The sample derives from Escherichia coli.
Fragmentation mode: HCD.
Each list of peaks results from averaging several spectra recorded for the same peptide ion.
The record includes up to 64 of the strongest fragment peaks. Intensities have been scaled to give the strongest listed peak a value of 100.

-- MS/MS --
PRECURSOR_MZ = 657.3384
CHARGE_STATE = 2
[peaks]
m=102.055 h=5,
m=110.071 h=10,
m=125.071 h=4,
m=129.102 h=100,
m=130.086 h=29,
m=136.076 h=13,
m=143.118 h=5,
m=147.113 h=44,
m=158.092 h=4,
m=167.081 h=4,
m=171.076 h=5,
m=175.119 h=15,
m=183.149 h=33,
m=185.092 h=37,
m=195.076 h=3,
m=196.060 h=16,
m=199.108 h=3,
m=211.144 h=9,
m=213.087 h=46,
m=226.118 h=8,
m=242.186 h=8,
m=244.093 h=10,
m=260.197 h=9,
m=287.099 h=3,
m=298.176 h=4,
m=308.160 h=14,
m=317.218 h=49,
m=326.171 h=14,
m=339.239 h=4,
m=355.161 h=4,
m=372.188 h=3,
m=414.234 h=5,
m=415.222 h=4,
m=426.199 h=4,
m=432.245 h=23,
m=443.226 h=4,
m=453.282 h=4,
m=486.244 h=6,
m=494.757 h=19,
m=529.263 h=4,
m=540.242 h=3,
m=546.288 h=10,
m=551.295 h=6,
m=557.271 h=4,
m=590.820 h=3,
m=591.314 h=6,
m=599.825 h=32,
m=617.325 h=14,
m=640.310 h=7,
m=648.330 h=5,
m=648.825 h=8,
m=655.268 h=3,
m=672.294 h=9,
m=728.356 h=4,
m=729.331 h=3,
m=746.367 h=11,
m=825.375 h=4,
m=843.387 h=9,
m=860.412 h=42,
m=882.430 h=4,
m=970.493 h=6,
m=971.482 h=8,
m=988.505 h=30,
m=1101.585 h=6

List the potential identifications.
* DPIKNEANN[Deamidated]GLK | 99%

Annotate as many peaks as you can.
* 129.102 = y1-H2O
* 317.218 = y3
* 213.087 = b2
* 147.113 = y1
* 860.412 = y8
* 185.092 = a2
* 183.149 = PI-CO internal
* 599.825 = y11(2+)
* 988.505 = y9
* 130.086 = y1-NH3
* 432.245 = y4
* 494.757 = y9(2+)
* 617.325 = y6
* 326.171 = b3
* 308.160 = b3-H2O
* 746.367 = y7
* 244.093 = NE internal
* 546.288 = y5
* 843.387 = y8-NH3
* 211.144 = PI internal
* 260.197 = y2
* 242.186 = y2-H2O
* 648.825 = precursor-NH3(2+)
* 971.482 = y9-NH3
* 591.314 = y11-NH3(2+)
* 551.295 = y10(2+)
* 970.493 = y9-H2O
* 1101.585 = y10
* 486.244 = y9-NH3(2+)
* 102.055 = imm. E
* 648.330 = precursor-H2O(2+)
* 414.234 = y4-H2O
* 339.239 = PIK internal
* 529.263 = y5-NH3
* 882.430 = b8
* 453.282 = PIKN internal
* 728.356 = y7-H2O
* 443.226 = KNEA internal
* 298.176 = a3
* 415.222 = y4-NH3
* 372.188 = KNE internal
* 195.076 = b2-H2O
* 590.820 = y11-H2O(2+)
* 287.099 = NN[Deamidated]G internal

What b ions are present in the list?
b2, b3 and b8.

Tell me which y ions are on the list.
y1, y2, y3, y4, y5, y6, y7, y8, y9, y10 and y11.